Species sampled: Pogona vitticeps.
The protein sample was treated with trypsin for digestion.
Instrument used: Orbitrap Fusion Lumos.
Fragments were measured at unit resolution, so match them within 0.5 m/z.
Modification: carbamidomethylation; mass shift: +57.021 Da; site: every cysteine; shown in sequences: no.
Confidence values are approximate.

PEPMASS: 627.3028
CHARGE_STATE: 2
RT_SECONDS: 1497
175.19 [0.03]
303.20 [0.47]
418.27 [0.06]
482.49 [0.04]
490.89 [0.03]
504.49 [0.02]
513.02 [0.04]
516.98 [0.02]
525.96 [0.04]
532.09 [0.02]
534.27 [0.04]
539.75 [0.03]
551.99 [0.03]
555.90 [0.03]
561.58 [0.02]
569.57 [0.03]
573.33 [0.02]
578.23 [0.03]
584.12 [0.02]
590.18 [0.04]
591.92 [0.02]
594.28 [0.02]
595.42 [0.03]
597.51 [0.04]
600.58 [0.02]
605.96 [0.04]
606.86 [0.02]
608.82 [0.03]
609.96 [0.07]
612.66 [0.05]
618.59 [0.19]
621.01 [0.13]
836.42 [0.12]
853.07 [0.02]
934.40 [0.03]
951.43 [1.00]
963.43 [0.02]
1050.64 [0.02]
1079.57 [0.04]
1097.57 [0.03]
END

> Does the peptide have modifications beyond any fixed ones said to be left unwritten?
None.

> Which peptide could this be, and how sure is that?
SVSPHRGDDQR [99%]

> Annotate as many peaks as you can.
175.19 y1 | 303.20 y2 | 418.27 y3 | 590.18 y5 | 490.89 y8(2+) | 534.27 y9(2+) | 836.42 b8 | 951.43 b9 | 1079.57 b10 | 573.33 y5-NH3 | 963.43 y8-NH3 | 934.40 b9-NH3 | 618.59 precursor-H2O(2+)